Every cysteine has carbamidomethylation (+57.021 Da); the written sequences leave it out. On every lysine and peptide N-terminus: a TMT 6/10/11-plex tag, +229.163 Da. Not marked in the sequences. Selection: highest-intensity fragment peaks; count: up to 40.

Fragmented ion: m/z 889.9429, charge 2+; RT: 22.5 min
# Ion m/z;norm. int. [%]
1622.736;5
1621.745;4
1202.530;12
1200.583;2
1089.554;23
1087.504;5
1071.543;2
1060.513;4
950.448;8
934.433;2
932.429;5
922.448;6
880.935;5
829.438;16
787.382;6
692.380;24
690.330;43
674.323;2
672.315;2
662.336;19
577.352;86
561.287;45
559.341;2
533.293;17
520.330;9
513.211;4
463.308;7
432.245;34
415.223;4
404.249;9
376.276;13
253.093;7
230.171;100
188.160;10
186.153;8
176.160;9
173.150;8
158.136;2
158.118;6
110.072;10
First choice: W(ox)EEPYHDGGSK (confidence 0.90)
Mods: oxidation on W1; Calculated monoisotopic mass: 1777.8677 Da; Precursor mass error: +2.0 ppm; Intensity explained: 90%; Cleavages seen: 10 of 10; Protein: Titin (Ttn, A2ASS6); Location: 30650-30660; Species: Mus musculus; Measured neutral mass: 1777.871 Da; Stretches of unproven order: none
Matched peaks:
y1	376.276
y2	463.308
y3	520.330
y4	577.352
y5	692.380
y6	829.438
y6(2+)	415.223
y8	1089.554
y10(2+)	674.323
b1	432.245
b2	561.287
b3	690.330
b4	787.382
b5	950.448
b6	1087.504
b7	1202.530
y4-H2O	559.341
y8-H2O	1071.543
y9-H2O	1200.583
b3-H2O	672.315
b5-H2O	932.429
a1	404.249
a2	533.293
a3	662.336
a5	922.448
precursor-H2O(2+)	880.935
internal HD	253.093
internal PYHD	513.211
Imm-H	110.072
whole tag	230.171

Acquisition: Source organism: Mus musculus. Recorded for this sample: strain: C57BL/6 background; material: tibialis anterior muscle; health: mixed: healthy and Duchenne muscular dystrophy models; time: 16 weeks of age; multiplexed genotypes: wild type, mdx, mdx52 (3 mice each); fraction: IEF fraction 52. For digestion, trypsin was used. MS instrument: Q Exactive | fragmentation: HCD.